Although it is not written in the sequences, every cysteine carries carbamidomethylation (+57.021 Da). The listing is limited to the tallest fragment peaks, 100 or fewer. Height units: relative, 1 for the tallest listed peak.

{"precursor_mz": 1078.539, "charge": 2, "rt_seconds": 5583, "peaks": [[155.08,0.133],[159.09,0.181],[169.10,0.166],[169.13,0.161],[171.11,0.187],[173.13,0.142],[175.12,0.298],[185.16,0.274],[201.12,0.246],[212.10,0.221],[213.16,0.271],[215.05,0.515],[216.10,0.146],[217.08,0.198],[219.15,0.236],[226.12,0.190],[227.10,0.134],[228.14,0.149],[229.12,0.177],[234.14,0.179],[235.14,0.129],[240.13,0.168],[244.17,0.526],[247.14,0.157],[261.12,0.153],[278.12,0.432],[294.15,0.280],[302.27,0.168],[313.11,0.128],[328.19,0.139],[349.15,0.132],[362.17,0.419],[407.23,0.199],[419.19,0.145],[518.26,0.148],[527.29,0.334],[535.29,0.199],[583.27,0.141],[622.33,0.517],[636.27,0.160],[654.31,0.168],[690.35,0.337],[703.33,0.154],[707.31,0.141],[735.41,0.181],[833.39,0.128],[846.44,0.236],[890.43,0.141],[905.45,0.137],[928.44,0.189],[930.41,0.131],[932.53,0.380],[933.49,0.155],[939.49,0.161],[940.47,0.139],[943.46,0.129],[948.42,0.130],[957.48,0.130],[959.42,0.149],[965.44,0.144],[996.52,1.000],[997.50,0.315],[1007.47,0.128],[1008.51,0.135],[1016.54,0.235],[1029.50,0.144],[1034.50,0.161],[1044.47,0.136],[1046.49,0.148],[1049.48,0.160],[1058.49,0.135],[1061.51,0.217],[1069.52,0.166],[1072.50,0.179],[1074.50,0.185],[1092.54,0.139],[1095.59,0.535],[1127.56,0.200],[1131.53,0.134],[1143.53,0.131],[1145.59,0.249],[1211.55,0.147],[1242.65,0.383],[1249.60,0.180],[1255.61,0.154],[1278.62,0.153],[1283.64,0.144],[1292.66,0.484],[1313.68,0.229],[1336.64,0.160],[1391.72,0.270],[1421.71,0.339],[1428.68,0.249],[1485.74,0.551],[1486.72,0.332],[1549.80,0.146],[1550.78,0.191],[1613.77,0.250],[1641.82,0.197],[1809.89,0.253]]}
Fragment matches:
294.15	y2
407.23	y3
535.29	y4
622.33	y5
735.41	y6
939.49	y8
996.52	y9
1095.59	y10
1242.65	y11
1313.68	y12
1485.74	y14
1613.77	y16
213.16	b2
328.19	b3
1061.51	b11
518.26	y4-NH3
1549.80	y16-CH4SO
583.27	b6-NH3
654.31	b7-NH3
1044.47	b11-NH3
1143.53	b12-NH3
185.16	a2
1069.52	p-H2O(2+)
Top candidate: LVDTNGAGDAFVGGFLSQLM[+15.9949]K (confidence 0.99)
Modifications: oxidation on M20; Monoisotopic mass: 2155.0620 Da; Intensity explained: 29%; Bonds covered: 14 of 20; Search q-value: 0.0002; Protein: Adenosine kinase (Esi_0003_0176, D7FW16); Measured neutral mass: 2155.063 Da

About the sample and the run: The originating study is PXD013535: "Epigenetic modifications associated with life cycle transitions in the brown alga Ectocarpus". The sample analysed here came from Ectocarpus siliculosus. Recorded for this sample: strain: Ec32; material: histones from isolated nuclei; extract: acid-extracted histones, SDS-PAGE gel band, protease digest. Protein cleavage by trypsin. Mass spectrometer: Q Exactive HF-X. Fragmentation method: HCD.